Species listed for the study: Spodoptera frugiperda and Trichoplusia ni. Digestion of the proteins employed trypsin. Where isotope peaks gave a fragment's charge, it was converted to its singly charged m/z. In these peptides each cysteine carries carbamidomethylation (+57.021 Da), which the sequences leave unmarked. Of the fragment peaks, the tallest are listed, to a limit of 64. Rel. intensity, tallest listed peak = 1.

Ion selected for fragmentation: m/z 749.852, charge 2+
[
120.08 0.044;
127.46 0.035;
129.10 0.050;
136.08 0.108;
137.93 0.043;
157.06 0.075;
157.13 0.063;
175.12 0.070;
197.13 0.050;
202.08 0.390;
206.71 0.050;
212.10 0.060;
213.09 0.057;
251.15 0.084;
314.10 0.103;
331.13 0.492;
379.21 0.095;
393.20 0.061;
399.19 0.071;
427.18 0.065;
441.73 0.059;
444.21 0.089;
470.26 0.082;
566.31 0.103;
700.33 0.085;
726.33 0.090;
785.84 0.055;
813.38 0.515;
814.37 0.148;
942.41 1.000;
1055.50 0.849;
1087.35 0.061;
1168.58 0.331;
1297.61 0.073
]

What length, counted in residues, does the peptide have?
Residues: 12.

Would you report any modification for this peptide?
No reportable modification.

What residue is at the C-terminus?
The residue is arginine (R).

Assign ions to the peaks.
120.08: F immonium; 175.12: y1; 202.08: b2; 314.10: b3-NH3; 331.13: b3; 427.18: b4-NH3; 444.21: b4; 566.31: y4; 726.33: y5; 813.38: y6; 942.41: y7; 1055.50: y8; 1168.58: y9; 1297.61: y10

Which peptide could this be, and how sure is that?
SNELLESCPFFR
ID confidence: near certain, 99%

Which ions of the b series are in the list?
b2, b3 and b4.

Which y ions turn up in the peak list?
y1, y4, y5, y6, y7, y8, y9 and y10.

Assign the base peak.
m/z: 942.41 | Ion: y7 | Description: the last 7 residues (ESCPFFR), charge 1+

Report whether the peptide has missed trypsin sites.
No site was missed.